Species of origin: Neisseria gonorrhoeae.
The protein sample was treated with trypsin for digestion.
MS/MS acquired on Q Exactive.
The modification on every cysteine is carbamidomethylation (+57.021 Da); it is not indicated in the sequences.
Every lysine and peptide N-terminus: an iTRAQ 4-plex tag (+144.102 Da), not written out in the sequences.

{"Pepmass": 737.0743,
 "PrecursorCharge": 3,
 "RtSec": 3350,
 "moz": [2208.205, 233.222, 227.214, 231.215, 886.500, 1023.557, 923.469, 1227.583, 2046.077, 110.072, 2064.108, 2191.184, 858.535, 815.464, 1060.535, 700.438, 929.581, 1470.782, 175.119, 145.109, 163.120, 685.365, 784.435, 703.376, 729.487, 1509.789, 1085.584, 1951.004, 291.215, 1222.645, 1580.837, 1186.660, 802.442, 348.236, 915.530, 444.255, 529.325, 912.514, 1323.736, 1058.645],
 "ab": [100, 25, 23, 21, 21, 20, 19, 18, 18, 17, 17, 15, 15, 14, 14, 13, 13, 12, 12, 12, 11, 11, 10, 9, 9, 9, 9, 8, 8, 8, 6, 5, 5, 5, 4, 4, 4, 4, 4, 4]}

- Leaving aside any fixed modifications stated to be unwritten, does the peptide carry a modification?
  No, nothing to report.

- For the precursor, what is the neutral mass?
  2208.201 Da. Working: subtract the proton mass 1.00728 from the m/z, then multiply by 3.

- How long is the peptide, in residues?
  17 residues.

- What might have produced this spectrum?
  KALQEAQEHADAVIIER
Assignment confidence: very high, 99%

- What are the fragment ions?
  - 110.072: Imm-H
- 145.109: whole tag
- 175.119: y1
- 529.325: b7^2+
- 700.438: y6
- 729.487: b4
- 815.464: y7
- 858.535: b5
- 886.500: y8
- 929.581: b6
- 1023.557: y9
- 1186.660: b8
- 1323.736: b9
- 1509.789: b11
- 1580.837: b12

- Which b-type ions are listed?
  b4, b5, b6, b7, b8, b9, b11 and b12.

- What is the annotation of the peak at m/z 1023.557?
  The signal at m/z 1023.557 corresponds to y9, namely the last 9 residues (HADAVIIER), charge 1+.